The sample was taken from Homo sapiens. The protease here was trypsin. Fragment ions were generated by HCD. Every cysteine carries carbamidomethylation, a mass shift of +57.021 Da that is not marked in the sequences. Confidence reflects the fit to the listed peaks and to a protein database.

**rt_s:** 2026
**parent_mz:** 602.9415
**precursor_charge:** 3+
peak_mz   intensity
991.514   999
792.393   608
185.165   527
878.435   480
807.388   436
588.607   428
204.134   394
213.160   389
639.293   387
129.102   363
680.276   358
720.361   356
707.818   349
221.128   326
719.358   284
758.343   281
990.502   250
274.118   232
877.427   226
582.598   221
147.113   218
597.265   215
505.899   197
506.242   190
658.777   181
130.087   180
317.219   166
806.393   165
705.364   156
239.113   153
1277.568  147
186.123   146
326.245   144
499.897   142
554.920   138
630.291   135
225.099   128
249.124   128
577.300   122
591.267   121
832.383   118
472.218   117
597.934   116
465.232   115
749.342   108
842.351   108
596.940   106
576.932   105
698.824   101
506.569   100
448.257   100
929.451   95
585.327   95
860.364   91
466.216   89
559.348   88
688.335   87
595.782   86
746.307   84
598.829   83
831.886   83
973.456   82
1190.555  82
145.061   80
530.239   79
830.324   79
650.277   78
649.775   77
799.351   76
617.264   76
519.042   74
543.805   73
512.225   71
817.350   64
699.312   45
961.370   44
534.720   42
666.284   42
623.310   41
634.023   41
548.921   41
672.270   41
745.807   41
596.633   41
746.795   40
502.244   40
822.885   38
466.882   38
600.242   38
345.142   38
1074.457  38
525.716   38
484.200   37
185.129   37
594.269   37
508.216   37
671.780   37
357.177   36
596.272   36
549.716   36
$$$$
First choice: [Carbamyl]-TFTHSSSSHSQEMLGK
Confidence in the match: near certain
Calculated monoisotopic mass: 1805.8003 Da
Matched intensity: 44%
Bonds covered: 13 of 15
Species: Homo sapiens
Order taken from the database: none
Annotated peaks:
| m/z | ion |
|---|---|
| 792.393 | y7 |
| 204.134 | y2 |
| 639.293 | y12^2+ |
| 129.102 | y1-H2O |
| 680.276 | b12^2+ |
| 707.818 | y13^2+ |
| 758.343 | y14^2+ |
| 274.118 | b2-H2O |
| 147.113 | y1 |
| 597.265 | prec-NH3^3+ |
| 505.899 | y14^3+ |
| 130.087 | y1-NH3 |
| 317.219 | y3 |
| 705.364 | y6 |
| 1277.568 | y12 |
| 186.123 | y2-H2O |
| 554.920 | y15^3+ |
| 630.291 | y12-H2O^2+ |
| 577.300 | y5 |
| 832.383 | y15^2+ 13C |
| 472.218 | y13^3+ |
| 465.232 | y8^2+ |
| 749.342 | y14-H2O^2+ |
| 596.940 | prec-H2O^3+ |
| 698.824 | y13-H2O^2+ |
| 448.257 | y4 |
| 929.451 | y8 |
| 860.364 | b8-H2O |
| 688.335 | y6-NH3 |
| 595.782 | y11^2+ |
| 831.886 | y15^2+ |
| 1190.555 | y11 |
| 145.061 | b1 |
| 530.239 | b4 |
| 617.264 | b5 |
| 512.225 | b4-H2O |
| 699.312 | y13-NH3^2+ |
| 745.807 | b13^2+ |
| 502.244 | a4 |
| 822.885 | y15-H2O^2+ |
| 345.142 | int SQE |
| 508.216 | b9^2+ |
| 671.780 | b12-NH3^2+ |
Probable second peptide in the scan: VILASPETSSAK/2 at m/z 601.84, with b2 213.160, b3 326.245, y7 719.358, y8 806.393, y9 877.427